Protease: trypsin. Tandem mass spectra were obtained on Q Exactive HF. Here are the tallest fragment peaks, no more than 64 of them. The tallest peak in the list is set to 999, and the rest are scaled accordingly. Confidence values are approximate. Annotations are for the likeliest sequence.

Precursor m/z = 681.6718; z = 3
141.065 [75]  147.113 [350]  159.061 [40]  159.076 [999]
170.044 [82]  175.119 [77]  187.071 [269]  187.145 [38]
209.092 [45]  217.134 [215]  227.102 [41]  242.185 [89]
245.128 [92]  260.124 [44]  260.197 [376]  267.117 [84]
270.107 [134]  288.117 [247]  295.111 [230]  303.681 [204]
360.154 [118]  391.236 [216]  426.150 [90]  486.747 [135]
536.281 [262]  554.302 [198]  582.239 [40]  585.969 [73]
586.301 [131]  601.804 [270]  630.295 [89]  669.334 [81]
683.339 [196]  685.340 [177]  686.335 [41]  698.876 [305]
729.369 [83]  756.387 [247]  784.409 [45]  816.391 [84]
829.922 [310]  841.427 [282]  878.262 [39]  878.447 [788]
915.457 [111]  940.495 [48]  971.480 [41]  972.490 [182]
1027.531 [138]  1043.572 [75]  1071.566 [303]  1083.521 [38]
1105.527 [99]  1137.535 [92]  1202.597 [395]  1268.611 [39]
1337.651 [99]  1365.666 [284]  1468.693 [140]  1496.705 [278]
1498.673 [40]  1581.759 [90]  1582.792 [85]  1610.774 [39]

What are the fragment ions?
y1 +K	147.113
y2 +I	260.197
y3 +M	391.236
y4 +Y	554.302
y5 +M	685.340
y6 +V	784.409
y7 +G	841.427
y8 +V	940.495
y9 +S	1027.531
y12²⁺ +NRV	698.876
y13²⁺ +D	756.387
y14²⁺ +F	829.922
y15²⁺ +P	878.447
y15³⁺	585.969
y17²⁺ +GE	971.480
b2 +TG	159.076
b3 +E	288.117
b12²⁺	630.295
y2-H2O	242.185
b2-H2O	141.065
b3-H2O	270.107
a3	260.124
int GE	187.071
int EP-H2O	209.092
int PF-CO	217.134
int EP	227.102
int PF	245.128
int MY-CO	267.117
int MY	295.111
int PFD	360.154
int MYM	426.150
int PFDNRV	729.369
y15³⁺ isotope	586.301

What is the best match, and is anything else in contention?
TGEPFDNRVSVGVMYMIK, 99%